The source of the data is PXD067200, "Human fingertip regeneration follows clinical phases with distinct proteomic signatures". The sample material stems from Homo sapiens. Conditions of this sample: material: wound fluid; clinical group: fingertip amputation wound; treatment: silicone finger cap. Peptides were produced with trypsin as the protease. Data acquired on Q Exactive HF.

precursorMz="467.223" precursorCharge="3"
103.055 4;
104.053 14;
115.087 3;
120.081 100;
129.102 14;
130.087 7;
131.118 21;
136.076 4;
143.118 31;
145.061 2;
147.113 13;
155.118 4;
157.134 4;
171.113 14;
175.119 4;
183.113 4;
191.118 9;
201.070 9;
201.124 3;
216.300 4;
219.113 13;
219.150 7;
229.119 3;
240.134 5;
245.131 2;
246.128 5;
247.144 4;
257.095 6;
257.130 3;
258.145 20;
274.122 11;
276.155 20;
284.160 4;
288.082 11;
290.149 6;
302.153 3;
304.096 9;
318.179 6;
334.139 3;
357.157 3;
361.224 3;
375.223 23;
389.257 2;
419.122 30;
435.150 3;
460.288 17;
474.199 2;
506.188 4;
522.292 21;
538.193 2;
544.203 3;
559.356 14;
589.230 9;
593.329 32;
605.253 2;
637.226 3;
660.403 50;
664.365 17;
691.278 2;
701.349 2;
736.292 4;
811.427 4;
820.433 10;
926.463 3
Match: AVMD(cam)DFAAFVEK 80%
Observed mass: 1398.647 Da
Fragment ions:
y1 +K	147.113
y2 +E	276.155
y3 +V	375.223
y4 +F	522.292
y5 +A	593.329
y6 +A	664.365
y7 +F	811.427
y8 +D	926.463
b2 +AV	171.113
b3 +M	302.153
b4 +D(cam)	474.199
b5 +D	589.230
b6 +F	736.292
y1-H2O	129.102
y1-NH3	130.087
y2-H2O	258.145
a2	143.118
int. FA-CO	191.118
int. VE-CO	201.124
int. FA	219.113
int. FV-CO	219.150
int. VE	229.119
int. FV	247.144
int. D(cam)D	288.082
int. FAA	290.149
int. MD(cam)	304.096
int. AFV	318.179
int. DFA	334.139
int. MD(cam)D	419.122
int. D(cam)DF	435.150
int. D(cam)DFA	506.188
imm. M	104.053
imm. F	120.081